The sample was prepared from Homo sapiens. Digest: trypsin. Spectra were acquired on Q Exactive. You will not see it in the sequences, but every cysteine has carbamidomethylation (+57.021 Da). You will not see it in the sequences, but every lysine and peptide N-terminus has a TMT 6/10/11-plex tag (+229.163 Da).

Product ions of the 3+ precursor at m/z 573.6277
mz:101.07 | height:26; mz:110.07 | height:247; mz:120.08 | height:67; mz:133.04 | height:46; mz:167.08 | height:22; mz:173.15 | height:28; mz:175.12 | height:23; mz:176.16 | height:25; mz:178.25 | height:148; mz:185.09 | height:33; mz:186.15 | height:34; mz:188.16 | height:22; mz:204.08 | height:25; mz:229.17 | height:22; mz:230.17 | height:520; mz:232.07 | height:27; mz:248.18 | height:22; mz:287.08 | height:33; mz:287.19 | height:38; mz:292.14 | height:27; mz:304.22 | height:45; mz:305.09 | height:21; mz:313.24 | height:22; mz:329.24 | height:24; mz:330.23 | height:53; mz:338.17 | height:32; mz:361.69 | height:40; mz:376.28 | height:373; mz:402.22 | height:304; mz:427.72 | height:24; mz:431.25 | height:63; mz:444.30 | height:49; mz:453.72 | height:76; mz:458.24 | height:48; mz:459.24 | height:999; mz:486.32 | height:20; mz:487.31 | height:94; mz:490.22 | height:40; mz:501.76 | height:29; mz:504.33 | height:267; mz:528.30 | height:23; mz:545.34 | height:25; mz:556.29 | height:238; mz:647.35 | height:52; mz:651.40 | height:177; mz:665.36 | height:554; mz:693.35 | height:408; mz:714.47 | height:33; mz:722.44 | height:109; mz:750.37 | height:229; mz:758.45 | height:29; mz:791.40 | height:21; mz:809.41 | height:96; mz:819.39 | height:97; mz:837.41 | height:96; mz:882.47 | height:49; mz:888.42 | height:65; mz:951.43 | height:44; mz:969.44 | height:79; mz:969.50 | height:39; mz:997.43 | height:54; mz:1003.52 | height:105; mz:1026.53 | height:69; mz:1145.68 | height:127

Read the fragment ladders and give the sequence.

For precursor m/z 573.6277 and charge 3+: neutral mass 1717.861 Da.

For the y series, read from the C-terminus and start from water plus a proton (19.018):
y1 376.28: +357.26 = K(+229.16)
y2 504.33: +128.05 = Q
y3 651.40: +147.07 = F
y4 722.44: +71.04 = A
y5 882.47: +160.03 = C(+57.02)
y6 969.50: +87.03 = S
y7 1026.53: +57.03 = G
End of the y ladder to MH+: 692.34 = a gap that this step does not resolve

The b-ion series, read from the N-terminus, with a start of 1.007 (one proton):
b1 287.19: +286.18 = G with the terminal +229.16
b2 402.22: +115.03 = D
b3 459.24: +57.02 = G
b4 556.29: +97.05 = P
b5 693.35: +137.06 = H
b6 750.37: +57.02 = G
b7 837.41: +87.04 = S
b8 997.43: +160.02 = C(+57.02)

It matches GDGPHGSCAFQK, which is 1717.861 Da by calculation.

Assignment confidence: 0.99
Peak labels: [(101.07, "Imm-Q"), (110.07, "Imm-H"), (120.08, "Imm-F"), (133.04, "Imm-C(cam)"), (204.08, "internal CA-28"), (230.17, "intact tag"), (232.07, "internal CA"), (287.08, "internal GSC-18"), (287.19, "b1"), (292.14, "internal GPH"), (305.09, "internal GSC"), (338.17, "b5-18(2+)"), (376.28, "y1"), (402.22, "b2"), (431.25, "a3"), (459.24, "b3"), (486.32, "y2-18"), (487.31, "y2-17"), (490.22, "b8-18(2+)"), (504.33, "y2"), (528.30, "a4"), (556.29, "b4"), (651.40, "y3"), (665.36, "a5"), (693.35, "b5"), (722.44, "y4"), (750.37, "b6"), (809.41, "a7"), (819.39, "b7-18"), (837.41, "b7"), (882.47, "y5"), (969.44, "a8"), (969.50, "y6"), (997.43, "b8"), (1026.53, "y7")]